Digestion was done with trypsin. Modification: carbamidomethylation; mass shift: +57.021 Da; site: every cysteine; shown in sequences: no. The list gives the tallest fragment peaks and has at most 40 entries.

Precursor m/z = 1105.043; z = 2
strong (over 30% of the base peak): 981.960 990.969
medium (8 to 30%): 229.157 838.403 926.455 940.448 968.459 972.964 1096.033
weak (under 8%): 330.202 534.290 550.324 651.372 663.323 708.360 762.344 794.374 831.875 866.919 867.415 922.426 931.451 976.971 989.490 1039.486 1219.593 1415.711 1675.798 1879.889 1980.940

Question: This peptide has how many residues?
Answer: The peptide has 20 residues.

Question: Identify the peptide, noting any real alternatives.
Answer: {"LHVLSTPNQDNPVMEGFTPI": "very high"}

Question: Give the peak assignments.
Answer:
| m/z | ion |
|---|---|
| 229.157 | y(2) |
| 330.202 | y(3) |
| 534.290 | y(5) |
| 550.324 | b(5) |
| 651.372 | b(6) |
| 663.323 | y(6) |
| 708.360 | b(13)^2+ |
| 794.374 | y(7) |
| 838.403 | b(15)^2+ |
| 866.919 | b(16)^2+ |
| 867.415 | b(16)^2+ isotope |
| 931.451 | b(17)-H2O^2+ |
| 940.448 | b(17)^2+ |
| 981.960 | b(18)-H2O^2+ |
| 990.969 | b(18)^2+ |
| 1039.486 | b(19)^2+ |
| 1096.033 | precursor-H2O^2+ |
| 1219.593 | b(11) |
| 1415.711 | b(13) |
| 1675.798 | b(15) |
| 1879.889 | b(17) |
| 1980.940 | b(18) |